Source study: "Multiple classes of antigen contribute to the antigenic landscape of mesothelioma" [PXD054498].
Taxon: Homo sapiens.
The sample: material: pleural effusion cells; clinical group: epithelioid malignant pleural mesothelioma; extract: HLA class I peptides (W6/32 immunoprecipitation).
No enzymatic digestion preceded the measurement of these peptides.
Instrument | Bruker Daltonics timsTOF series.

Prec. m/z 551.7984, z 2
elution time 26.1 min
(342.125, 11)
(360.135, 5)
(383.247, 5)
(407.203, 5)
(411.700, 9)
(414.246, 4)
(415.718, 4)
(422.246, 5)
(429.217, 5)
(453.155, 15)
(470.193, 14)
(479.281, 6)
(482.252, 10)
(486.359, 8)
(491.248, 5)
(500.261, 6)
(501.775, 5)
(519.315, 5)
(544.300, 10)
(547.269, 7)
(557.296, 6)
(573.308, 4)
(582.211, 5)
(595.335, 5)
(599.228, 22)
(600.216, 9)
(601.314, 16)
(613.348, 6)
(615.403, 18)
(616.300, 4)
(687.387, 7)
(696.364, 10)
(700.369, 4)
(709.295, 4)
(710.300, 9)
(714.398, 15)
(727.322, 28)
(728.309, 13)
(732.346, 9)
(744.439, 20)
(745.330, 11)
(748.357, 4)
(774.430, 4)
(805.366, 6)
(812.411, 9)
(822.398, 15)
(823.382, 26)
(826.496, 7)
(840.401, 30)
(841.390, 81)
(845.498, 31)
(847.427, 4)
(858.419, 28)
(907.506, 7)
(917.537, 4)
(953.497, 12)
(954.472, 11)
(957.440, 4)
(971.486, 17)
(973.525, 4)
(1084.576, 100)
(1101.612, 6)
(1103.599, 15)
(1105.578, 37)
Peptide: QETEEKILL - 0.99
Mods: none
Monoisotopic mass: 1101.5918 Da
Precursor mass error: -8.6 ppm
Matched intensity: 45%
Backbone bonds with an ion: 7 of 8
Organism: Homo sapiens
What each peak is:
- 342.125: b3-NH3
- 360.135: int ETE
- 414.246: y7-H2O^2+
- 470.193: b4-H2O
- 486.359: y4
- 500.261: int EEKI
- 599.228: b5-H2O
- 600.216: b5-NH3
- 615.403: y5
- 727.322: b6-H2O
- 728.309: b6-NH3
- 744.439: y6
- 745.330: b6
- 840.401: b7-H2O
- 841.390: b7-NH3
- 845.498: y7
- 858.419: b7
- 953.497: b8-H2O
- 954.472: b8-NH3
- 971.486: b8